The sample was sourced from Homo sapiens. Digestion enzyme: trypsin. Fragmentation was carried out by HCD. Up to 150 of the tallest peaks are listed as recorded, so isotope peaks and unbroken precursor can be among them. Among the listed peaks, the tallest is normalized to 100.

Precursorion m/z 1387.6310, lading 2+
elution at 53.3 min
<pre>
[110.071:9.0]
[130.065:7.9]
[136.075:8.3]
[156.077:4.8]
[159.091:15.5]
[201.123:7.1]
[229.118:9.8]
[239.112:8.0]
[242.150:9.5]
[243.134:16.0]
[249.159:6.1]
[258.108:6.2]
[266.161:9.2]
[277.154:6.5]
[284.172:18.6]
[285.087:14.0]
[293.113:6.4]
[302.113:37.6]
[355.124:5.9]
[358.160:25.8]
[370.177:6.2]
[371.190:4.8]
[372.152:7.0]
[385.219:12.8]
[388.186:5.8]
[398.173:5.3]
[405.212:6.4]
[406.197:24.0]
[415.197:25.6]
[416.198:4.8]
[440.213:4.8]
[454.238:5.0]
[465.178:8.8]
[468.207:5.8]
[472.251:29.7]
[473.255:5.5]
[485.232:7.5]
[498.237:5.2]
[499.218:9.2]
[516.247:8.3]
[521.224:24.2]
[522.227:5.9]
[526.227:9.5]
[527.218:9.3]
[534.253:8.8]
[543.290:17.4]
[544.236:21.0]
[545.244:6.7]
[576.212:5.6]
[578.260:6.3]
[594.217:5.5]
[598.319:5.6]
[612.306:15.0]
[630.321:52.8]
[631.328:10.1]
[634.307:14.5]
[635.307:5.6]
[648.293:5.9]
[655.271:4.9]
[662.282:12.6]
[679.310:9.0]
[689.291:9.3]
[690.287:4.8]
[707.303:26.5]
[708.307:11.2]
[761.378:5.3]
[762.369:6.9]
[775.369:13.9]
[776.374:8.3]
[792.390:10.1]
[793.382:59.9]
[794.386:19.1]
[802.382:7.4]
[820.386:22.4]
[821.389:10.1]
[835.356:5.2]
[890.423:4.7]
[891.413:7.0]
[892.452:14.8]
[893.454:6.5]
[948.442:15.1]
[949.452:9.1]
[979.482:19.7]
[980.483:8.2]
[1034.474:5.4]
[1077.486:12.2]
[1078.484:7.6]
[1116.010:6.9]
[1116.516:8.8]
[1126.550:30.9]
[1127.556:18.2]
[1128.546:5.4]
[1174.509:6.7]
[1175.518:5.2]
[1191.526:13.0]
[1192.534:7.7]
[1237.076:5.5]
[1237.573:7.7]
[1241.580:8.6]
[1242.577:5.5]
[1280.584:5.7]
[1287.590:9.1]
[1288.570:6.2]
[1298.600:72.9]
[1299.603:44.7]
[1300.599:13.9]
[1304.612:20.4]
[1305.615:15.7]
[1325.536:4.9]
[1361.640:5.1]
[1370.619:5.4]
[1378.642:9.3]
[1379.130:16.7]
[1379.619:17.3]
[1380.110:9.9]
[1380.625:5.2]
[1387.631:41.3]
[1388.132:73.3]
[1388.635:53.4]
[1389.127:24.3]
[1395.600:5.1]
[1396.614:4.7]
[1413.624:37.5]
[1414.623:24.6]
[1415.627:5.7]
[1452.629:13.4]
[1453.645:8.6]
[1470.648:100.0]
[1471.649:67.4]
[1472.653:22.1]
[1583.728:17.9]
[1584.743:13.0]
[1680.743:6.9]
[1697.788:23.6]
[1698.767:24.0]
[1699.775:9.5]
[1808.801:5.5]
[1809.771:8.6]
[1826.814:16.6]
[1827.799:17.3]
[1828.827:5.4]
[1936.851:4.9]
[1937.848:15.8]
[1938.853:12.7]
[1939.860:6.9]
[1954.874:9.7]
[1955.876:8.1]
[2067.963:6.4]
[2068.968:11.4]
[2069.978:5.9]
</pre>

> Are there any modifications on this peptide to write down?
Yes, this peptide carries deamidation on N12.

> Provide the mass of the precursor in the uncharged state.
2773.247 Da, where the mass equals 2 times (m/z − 1.00728).

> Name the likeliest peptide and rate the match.
WDLEYLQENIGN[Deamidated]GDFSVYSASTHK
Confidence: 0.99

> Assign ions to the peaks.
1470.648,y14
1388.132,precursor 2+ M+1
1298.600,y12
1471.649,y14 M+1
793.382,y7
1388.635,precursor 2+ M+2
630.321,y6
1299.603,y12 M+1
1387.631,precursor 2+
302.113,b2
1413.624,y13
1126.550,y10
472.251,y4
707.303,b5
358.160,DLE internal
415.197,b3
1414.623,y13 M+1
1389.127,precursor 2+ M+3
521.224,DLEY internal
406.197,LEY internal
1697.788,y16
820.386,b6
1472.653,y14 M+2
544.236,b4
1304.612,b10
979.482,y9
794.386,y7 M+1
284.172,y2
1127.556,y10 M+1
1583.728,y15
543.290,y5
1826.814,y17
243.134,LE internal
1937.848,y18-NH3
1305.615,b10 M+1
159.091,W immonium
948.442,b7
612.306,y6-H2O
892.452,y8
775.369,y7-H2O
1300.599,y12 M+2
1452.629,y14-H2O
1584.743,y15 M+1
1191.526,b9
385.219,y3
1938.853,y18-NH3 M+1
1077.486,b8
2068.968,y19 M+1
708.307,b5 M+1
792.390,a6
631.328,y6 M+1
821.389,b6 M+1
229.118,DL internal
1954.874,y18
526.227,b4-H2O
242.150,LQ internal
689.291,b5-H2O
266.161,y2-H2O
1287.590,b10-NH3
949.452,b7 M+1
110.071,H immonium
679.310,a5
534.253,EYLQ internal
1116.516,y20 2+ M+1
1241.580,y11
776.374,y7-H2O M+1
136.075,Y immonium
516.247,a4
980.483,y9 M+1
1955.876,y18 M+1
239.112,TH internal
1237.573,y22 2+ M+1
1192.534,b9 M+1
1078.484,b8 M+1
485.232,LQEN internal
802.382,b6-H2O
201.123,DL-CO internal
372.152,QEN internal
1116.010,y20 2+
1680.743,y16-NH3
1939.860,y18-NH3 M+2
545.244,b4 M+1
1174.509,b9-NH3
277.154,YL internal
893.454,y8 M+1
405.212,YLQ internal
2067.963,y19
293.113,EY internal
258.108,QE internal
249.159,YL-CO internal
522.227,DLEY internal M+1
2069.978,y19 M+2
388.186,LEY-H2O internal
1280.584,y12-H2O
1415.627,y13 M+2
1242.577,y11 M+1
1237.076,y22 2+
473.255,y4 M+1
1808.801,y17-H2O
1034.474,y19 2+
1175.518,b9-NH3 M+1
1361.640,b11
454.238,y4-H2O
1936.851,y18-H2O
416.198,b3 M+1
371.190,LQE internal